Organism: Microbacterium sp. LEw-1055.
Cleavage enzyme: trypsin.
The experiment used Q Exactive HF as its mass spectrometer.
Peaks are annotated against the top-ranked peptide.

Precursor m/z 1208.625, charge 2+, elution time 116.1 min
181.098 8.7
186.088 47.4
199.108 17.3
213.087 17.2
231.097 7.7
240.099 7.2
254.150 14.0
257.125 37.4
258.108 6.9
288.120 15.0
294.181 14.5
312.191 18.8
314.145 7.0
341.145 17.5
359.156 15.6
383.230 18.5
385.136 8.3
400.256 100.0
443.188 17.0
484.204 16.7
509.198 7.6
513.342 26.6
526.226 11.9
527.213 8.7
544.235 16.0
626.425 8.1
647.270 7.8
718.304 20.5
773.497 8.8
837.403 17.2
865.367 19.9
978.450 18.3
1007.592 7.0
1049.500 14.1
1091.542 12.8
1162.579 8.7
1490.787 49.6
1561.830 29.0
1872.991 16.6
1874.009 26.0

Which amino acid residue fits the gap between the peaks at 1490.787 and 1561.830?
The match is alanine (A): gap 71.043, residue mass 71.037.

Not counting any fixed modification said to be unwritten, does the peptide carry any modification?
No, nothing to report.

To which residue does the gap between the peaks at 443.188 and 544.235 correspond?
The spacing comes out at 101.047. That corresponds to threonine (T), residue mass 101.048.

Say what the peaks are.
y_4: 400.256
y_5: 513.342
y_6: 626.425
y_7: 773.497
y_9: 1007.592
y_14: 1490.787
y_15: 1561.830
y_18: 1872.991
b_2: 186.088
b_3: 257.125
b_4: 314.145
b_5: 443.188
b_6: 544.235
y_4-NH3: 383.230
b_3-NH3: 240.099
b_6-H2O: 526.226
b_6-NH3: 527.213
b_9-H2O: 837.403
int. TP-H2O: 181.098
int. TP: 199.108
int. PD: 213.087
int. ET: 231.097
int. PGV: 254.150
int. AGE: 258.108
int. GET: 288.120
int. PTI-H2O: 294.181
int. PTI: 312.191
int. APDG: 341.145
int. AGET: 359.156
int. PDGD: 385.136
int. PDGDV: 484.204
int. PDGDVY: 647.270
y_18 13C: 1874.009

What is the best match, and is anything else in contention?
NAAGETPTIAPDGDVYAFILPGVK (confidence 99%)

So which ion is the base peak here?
m/z 400.256 is due to y_4, that is, the last 4 residues (PGVK), charge 1+.

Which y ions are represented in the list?
y4, y5, y6, y7, y9, y14, y15 and y18.

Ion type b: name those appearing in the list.
b2, b3, b4, b5 and b6.